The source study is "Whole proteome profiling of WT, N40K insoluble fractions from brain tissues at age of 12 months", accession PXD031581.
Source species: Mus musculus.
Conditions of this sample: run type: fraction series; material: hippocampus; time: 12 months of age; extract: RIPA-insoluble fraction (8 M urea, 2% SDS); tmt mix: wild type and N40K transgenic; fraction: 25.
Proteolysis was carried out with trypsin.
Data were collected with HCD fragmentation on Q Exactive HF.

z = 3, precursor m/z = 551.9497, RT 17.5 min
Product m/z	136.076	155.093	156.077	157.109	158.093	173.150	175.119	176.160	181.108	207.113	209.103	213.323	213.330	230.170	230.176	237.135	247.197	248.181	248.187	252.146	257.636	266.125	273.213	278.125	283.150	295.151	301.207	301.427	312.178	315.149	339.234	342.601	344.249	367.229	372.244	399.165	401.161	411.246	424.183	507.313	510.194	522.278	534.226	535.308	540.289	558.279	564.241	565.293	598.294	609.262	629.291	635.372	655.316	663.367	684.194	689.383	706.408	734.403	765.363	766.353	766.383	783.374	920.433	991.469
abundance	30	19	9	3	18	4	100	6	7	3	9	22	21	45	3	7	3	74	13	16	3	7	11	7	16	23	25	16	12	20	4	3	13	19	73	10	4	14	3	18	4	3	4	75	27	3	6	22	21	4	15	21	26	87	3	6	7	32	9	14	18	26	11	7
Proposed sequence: (+229.16)-AAYQAHQDEVHR (almost certain, 99%)
Precursor mass error: +3.1 ppm | Backbone bonds with an ion: 11 of 11 | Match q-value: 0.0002 | Protein match: Janus kinase and microtubule-interacting protein 1 (Jakmip1, Q8BVL9) | Organism: Mus musculus
Matched peaks: 175.119 y1 +R; 312.178 y2 +H; 411.246 y3 +V; 540.289 y4 +E; 655.316 y5 +D; 783.374 y6 +Q; 920.433 y7 +H; 991.469 y8 +A; 301.207 b1 +(+229.16)-A; 372.244 b2 +A; 535.308 b3 +Y; 663.367 b4 +Q; 734.403 b5 +A; 157.109 y1-H2O; 158.093 y1-NH3; 295.151 y2-NH3; 522.278 y4-H2O; 765.363 y6-H2O; 766.353 y6-NH3; 273.213 a1; 344.249 a2; 507.313 a3; 635.372 a4; 706.408 a5; 181.108 internal AH-CO; 209.103 internal AH; 237.135 internal VH; 266.125 internal HQ; 510.194 internal HQDE; 136.076 Imm-Y; 230.170 cleaved tag